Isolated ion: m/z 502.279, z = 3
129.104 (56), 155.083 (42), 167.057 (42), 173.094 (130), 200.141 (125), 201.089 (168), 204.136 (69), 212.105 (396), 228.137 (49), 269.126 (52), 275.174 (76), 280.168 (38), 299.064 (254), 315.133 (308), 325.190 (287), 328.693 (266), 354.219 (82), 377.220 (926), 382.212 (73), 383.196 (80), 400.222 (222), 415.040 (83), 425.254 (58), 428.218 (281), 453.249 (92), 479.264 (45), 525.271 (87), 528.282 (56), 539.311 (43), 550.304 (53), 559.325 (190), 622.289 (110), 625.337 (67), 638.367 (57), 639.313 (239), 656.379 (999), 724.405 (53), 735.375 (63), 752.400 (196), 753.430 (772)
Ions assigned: 656.379 -> y8+, 377.220 -> y9++, 753.430 -> y9+, 212.105 -> PN internal, 315.133 -> b3+, 325.190 -> NIP internal, 428.218 -> b4+, 328.693 -> y8++, 639.313 -> b6+, 400.222 -> a4+, 752.400 -> b7+, 559.325 -> y7+, 201.089 -> b2+, 173.094 -> a2+, 200.141 -> NI-CO internal, 622.289 -> b6-NH3+, 453.249 -> PGGGLA internal, 525.271 -> b5+, 275.174 -> y3+, 382.212 -> PGGGL internal, 204.136 -> y2+, 735.375 -> b7-NH3+, 129.104 -> y1-H2O+, 724.405 -> a7+, 269.126 -> PGGG internal, 228.137 -> NI internal, 479.264 -> PPGGGL internal, 539.311 -> y12++, 155.083 -> PG internal, 280.168 -> y7++
Candidates:
1) AENIPNLPPGGGLAGK	99%
Chemical formula: C66H109N19O21; Explained intensity: 89%; Backbone bonds with an ion: 10 of 15; From protein: Protein phosphatase 1B (PPM1B, O75688); Measured neutral mass: 1503.815 Da

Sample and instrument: The analysed material came from Homo sapiens. Acquired with HCD fragmentation.